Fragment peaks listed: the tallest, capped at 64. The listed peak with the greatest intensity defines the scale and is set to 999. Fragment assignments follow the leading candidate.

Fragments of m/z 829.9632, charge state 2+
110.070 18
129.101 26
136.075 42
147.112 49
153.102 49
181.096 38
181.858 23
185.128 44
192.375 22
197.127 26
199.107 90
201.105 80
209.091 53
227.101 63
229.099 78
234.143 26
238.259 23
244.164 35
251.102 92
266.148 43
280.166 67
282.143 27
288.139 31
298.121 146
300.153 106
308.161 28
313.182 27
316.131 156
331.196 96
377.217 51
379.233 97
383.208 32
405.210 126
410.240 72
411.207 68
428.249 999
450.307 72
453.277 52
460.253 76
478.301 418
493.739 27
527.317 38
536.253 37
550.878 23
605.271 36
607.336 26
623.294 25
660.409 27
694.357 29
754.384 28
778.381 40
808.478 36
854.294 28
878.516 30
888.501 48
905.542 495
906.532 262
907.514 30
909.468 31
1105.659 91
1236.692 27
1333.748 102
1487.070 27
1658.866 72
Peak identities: {"y(4)": 428.249, "y(9)": 905.542, "int PPALV": 478.301, "int PMS": 316.131, "int PMS-H2O": 298.121, "b(4)-H2O": 405.210, "y(13)": 1333.748, "int LPPA": 379.233, "y(3)": 331.196, "y(11)": 1105.659, "a(2)": 199.107, "int PM-CO": 201.105, "int PM": 229.099, "y(4)-H2O": 410.240, "b(2)": 227.101, "b(2)-H2O": 209.091, "y(9)++": 453.277, "y(1)": 147.112, "int AL": 185.128, "int PPA": 266.148, "y(5)": 527.317, "b(5)-H2O": 536.253, "y(8)": 808.478, "b(3)-H2O": 308.161, "b(7)": 754.384, "y(3)-H2O": 313.182, "y(12)": 1236.692, "int PPS": 282.143, "y(1)-H2O": 129.101, "y(2)": 234.143, "int PV": 197.127}
Putative peptide: EPVPMSLPPALVPPSK (confident, 99%)
Modifications: none; Elemental formula: C77H127N17O21S; Calculated mass: 1657.9113 Da; Error: +0.3 ppm; Share of listed intensity explained: 70%; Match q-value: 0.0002

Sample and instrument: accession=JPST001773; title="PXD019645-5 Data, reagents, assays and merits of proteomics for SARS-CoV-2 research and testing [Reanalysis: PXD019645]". Proteolytic enzyme: trypsin. What were the spectra measured on? Orbitrap Fusion Lumos.